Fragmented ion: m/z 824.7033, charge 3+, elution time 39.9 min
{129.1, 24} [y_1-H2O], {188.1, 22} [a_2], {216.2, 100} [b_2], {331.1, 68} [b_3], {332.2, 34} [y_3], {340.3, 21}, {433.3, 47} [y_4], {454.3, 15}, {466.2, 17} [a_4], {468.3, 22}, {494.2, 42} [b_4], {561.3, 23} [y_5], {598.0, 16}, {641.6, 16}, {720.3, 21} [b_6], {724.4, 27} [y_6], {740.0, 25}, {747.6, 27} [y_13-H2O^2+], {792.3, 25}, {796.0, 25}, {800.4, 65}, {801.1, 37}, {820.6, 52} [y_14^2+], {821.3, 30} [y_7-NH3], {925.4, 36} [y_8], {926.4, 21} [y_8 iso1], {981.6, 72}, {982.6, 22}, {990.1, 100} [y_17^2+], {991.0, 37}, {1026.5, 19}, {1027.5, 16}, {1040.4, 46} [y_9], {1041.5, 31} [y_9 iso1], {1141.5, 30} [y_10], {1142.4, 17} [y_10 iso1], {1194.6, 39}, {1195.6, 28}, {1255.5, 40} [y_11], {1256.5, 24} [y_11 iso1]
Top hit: NTDYPELQQQNTDSNYQTGQK (prob. 99%)
Theoretical neutral mass: 2471.0837 Da
Backbone bonds with an ion: 13 of 20
Source protein: Golgin subfamily A member 5 (Golga5, Q9QYE6)
Location: 39-59
Taxon: Mus musculus
Measured neutral mass: 2471.088 Da
Residues the ladder does not order: N1-T2, P5-E6, S14-N15, G19-K21

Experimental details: Taxonomy: Mus musculus. Conditions of this sample: strain: Swiss; material: brain synaptic membrane fraction; time: postnatal day 15; extract: immunoprecipitation, on-bead tryptic digest. Proteins were cut into peptides with trypsin. Instrument = Orbitrap Fusion Lumos; fragmentation = HCD. Expect fragment mass errors of up to 0.5 m/z.